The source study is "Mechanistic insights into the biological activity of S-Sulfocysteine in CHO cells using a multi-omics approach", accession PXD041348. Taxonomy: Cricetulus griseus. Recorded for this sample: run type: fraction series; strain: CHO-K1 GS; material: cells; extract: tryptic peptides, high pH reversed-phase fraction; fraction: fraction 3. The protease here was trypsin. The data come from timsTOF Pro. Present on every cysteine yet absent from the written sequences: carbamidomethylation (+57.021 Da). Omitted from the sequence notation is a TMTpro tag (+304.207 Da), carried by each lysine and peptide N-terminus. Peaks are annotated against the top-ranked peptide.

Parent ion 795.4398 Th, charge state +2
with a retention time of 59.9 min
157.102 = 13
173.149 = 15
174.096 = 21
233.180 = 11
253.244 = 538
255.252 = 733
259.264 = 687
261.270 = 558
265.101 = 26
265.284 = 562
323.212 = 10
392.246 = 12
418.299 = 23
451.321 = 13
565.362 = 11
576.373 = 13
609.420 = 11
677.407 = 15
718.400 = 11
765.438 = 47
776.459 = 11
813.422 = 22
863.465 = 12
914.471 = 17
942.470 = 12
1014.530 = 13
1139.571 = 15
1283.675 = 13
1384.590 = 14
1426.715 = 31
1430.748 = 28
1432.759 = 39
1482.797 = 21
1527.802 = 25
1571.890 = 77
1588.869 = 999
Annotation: 451.321 = y1 +K; 1014.530 = y6; 418.299 = b1 +L; 576.373 = b3 +AS; 677.407 = b4 +T; 1139.571 = b8
Sequences that fit: {"LASTSCSQK": 0.90}
Chemical formula: C54[13C]14H118N14[15N]4O22S; Explained intensity: 2%; Cleavages seen: 4 of 8; Protein: Transforming, acidic coiled-coil containing protein 1 (Tacc1, A0A8C2LAP1); Protein positions: 502-510